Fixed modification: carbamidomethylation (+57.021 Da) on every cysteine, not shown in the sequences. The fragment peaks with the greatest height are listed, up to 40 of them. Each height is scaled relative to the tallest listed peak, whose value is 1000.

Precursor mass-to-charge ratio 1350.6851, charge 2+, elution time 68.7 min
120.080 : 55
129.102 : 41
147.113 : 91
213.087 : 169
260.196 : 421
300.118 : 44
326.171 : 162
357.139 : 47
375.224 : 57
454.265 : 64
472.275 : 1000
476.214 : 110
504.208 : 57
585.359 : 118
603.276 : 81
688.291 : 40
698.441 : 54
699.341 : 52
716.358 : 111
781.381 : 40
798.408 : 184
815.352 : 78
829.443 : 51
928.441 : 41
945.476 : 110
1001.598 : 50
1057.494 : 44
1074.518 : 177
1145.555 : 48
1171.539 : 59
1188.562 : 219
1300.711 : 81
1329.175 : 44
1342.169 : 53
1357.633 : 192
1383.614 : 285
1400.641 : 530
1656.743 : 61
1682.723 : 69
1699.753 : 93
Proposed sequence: (+43.01)-AEADRIVFENPDPSDGFVLIPDLK [99%]
Modified residues: carbamylation on the N-terminus | Formula: C121H186N30O40 | Error: +4.2 ppm | Matched intensity: 86% | Bonds covered: 13 of 23 | Protein match: m7GpppX diphosphatase (DCPS, Q96C86) | Organism: Homo sapiens | Neutral mass: 2699.356 Da | Order not shown by the fragments: A1-I6, P11-D12, P13-D15, G16-V18
Annotated peaks: y1 (147.113); y2 (260.196); y3 (375.224); y4 (472.275); y5 (585.359); y6 (698.441); y9 (1001.598); y12 (1300.711); b6 (699.341); b7 (798.408); b8 (945.476); b9 (1074.518); b10 (1188.562); b12 (1400.641); b15 (1699.753); y1-18 (129.102); y4-18 (454.265); b7-17 (781.381); b8-17 (928.441); b9-17 (1057.494); b10-17 (1171.539); b12-17 (1383.614); b15-17 (1682.723); prec-17^2+ (1342.169); int(PD) (213.087); int(DPS) (300.118); int(IPD) (326.171); int(PSDG) (357.139); int(PSDGF) (504.208); int(PSDGFV) (603.276); imm. F (120.080)

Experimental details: Derived from Homo sapiens. Conditions of this sample: clinical group: histologically normal; time: fetal; material: testis; extract: basic reversed-phase peptide fractionation; method: basic reversed-phase fractionation, LTQ Orbitrap Elite; fraction: 09. Digest: trypsin. Fragmentation method: HCD.